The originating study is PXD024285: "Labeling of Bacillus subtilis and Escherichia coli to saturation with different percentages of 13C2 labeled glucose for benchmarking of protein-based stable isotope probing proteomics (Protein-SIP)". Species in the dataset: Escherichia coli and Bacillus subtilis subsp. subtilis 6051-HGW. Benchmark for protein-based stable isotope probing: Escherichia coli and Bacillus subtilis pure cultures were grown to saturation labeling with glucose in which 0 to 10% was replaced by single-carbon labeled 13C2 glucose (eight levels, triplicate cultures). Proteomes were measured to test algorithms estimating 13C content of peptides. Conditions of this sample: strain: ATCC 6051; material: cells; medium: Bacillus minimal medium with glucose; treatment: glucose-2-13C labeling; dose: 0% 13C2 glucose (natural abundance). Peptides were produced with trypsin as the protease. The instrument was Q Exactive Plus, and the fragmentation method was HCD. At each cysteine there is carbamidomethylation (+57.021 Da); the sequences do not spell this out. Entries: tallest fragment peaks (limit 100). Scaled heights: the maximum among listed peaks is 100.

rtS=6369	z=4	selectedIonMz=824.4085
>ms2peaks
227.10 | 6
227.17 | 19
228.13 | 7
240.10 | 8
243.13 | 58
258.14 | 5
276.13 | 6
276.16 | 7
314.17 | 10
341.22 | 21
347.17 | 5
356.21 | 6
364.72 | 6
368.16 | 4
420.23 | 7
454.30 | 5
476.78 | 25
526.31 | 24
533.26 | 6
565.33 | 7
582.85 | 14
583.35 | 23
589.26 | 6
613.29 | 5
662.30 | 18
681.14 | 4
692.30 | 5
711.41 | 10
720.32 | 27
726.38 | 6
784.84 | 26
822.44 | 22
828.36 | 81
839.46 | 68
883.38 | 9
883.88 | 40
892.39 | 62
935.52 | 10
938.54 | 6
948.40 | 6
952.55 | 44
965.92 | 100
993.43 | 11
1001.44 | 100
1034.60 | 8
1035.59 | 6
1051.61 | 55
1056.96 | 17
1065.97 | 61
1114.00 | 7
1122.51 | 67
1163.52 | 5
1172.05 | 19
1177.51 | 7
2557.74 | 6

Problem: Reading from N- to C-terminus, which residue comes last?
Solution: That is lysine (K).

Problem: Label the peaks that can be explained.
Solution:
y2 +EK: 276.16
y4 +QE: 533.26
y5 +E: 662.30
y11++: 720.32
y12++ +E: 784.84
y13++ +S: 828.36
y14++ +Q: 892.39
y15++ +F: 965.92
y16++ +A: 1001.44
y17++ +E: 1065.97
y18++ +L: 1122.51
y19++ +V: 1172.05
b2 +IL: 227.17
b3 +N: 341.22
b4 +L: 454.30
b5 +E: 583.35
b6 +Q: 711.41
b7 +Q: 839.46
b8 +L: 952.55
b9 +V: 1051.61
y2-H2O: 258.14
y14-H2O++: 883.38
y14-NH3++: 883.88
y17-H2O++: 1056.96
y18-NH3++: 1114.00
y19-NH3++: 1163.52
b5-H2O: 565.33
b7-NH3: 822.44
b8-NH3: 935.52
b9-NH3: 1034.60
int(LN): 228.13
int(LE): 243.13
int(LEA): 314.17

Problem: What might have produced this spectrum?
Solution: ILNLEQQLVLEAFQSEYNQTRDEQEEK
Estimated confidence: 99%
Could also be: nothing close

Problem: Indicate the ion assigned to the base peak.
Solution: The peak at m/z 965.92 belongs to y15++, i.e. the last 15 residues (FQSEYNQTRDEQEEK), charge 2+.